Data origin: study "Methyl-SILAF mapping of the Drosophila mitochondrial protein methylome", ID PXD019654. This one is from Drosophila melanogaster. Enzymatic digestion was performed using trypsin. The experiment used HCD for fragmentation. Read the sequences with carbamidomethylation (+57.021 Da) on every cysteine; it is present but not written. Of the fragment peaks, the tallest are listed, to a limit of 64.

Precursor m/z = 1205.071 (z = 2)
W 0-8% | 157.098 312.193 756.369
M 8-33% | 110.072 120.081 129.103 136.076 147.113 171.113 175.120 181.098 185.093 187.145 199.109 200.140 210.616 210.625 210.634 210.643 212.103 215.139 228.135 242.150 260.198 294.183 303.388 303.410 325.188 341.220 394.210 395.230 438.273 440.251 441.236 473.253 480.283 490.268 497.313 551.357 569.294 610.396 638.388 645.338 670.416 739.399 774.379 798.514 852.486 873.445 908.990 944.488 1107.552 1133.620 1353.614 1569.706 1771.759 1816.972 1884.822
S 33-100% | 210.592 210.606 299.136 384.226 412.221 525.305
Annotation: 412.22 = b4 | 384.23 = a4 | 525.31 = b5 | 299.14 = b3 | 325.19 = PNI internal | 497.31 = a5 | 1771.76 = y16 | 473.25 = y4 | 185.09 = b2 | 171.11 = y2-H2O | 638.39 = b6 | 120.08 = imm F | 774.38 = y7 | 110.07 = imm H | 1884.82 = y17 | 645.34 = y6 | 136.08 = imm Y | 341.22 = NII internal | 438.27 = PNII internal | 944.49 = y9 | 873.45 = y8 | 1107.55 = y10 | 1569.71 = y14 | 1353.61 = y12 | 551.36 = PNIIL internal | 610.40 = a6 | 394.21 = b4-H2O | 157.10 = a2 | 756.37 = y7-H2O
Candidate: SPNIILSDTDMDYAVETAHFGL
Probability: 99%
Alternatives: none
Formula: C106H161N25O37S
Share of listed intensity explained: 52%
Backbone bonds with an ion: 13 of 21
Neutral mass: 2408.127 Da
Cleavage: one end was not made by the enzyme
Stretches of unproven order: S1-P2, S7-D8, T9-D10, M11-D12, T17-A18, H19-L22